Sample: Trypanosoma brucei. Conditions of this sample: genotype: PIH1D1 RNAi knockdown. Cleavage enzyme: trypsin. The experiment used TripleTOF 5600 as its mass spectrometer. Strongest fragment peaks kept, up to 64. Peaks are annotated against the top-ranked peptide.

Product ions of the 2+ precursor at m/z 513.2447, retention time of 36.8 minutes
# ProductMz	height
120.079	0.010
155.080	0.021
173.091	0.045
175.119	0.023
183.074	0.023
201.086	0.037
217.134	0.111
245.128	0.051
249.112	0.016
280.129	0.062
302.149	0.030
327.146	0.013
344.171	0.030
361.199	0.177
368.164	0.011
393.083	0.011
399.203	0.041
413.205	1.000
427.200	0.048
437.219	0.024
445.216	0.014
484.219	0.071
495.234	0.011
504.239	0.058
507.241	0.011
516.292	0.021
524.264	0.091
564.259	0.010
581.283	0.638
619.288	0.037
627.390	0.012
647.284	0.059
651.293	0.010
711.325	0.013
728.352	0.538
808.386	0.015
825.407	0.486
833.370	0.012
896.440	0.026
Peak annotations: y1 = 175.119, y2 = 361.199, y3 = 524.264, y4 = 581.283, y5 = 728.352, y6 = 825.407, y6^2+ = 413.205, y7 = 896.440, b2 = 201.086, b4 = 445.216, y2-NH3 = 344.171, y3-NH3 = 507.241, y4-NH3 = 564.259, y5-NH3 = 711.325, y6-NH3 = 808.386, b2-H2O = 183.074, b3-H2O = 280.129, b4-H2O = 427.200, b5-H2O = 484.219, b6-H2O = 647.284, b7-H2O = 833.370, a2 = 173.091, prec-H2O^2+ = 504.239, internal-PF-CO = 217.134, internal-PF = 245.128, internal-PFG = 302.149, internal-FGY = 368.164, internal-PFGYW = 651.293, imm F = 120.079
Best match: EAPFGYWR [0.99]
Molecular formula: C50H64N12O12
Calculated mass: 1024.4767 Da
Precursor mass error: -1.8 ppm
Protein: RanBP2-type domain-containing protein (Tb10.70.1120, Q38B22)
Position in protein: 563-570
Observed mass: 1024.475 Da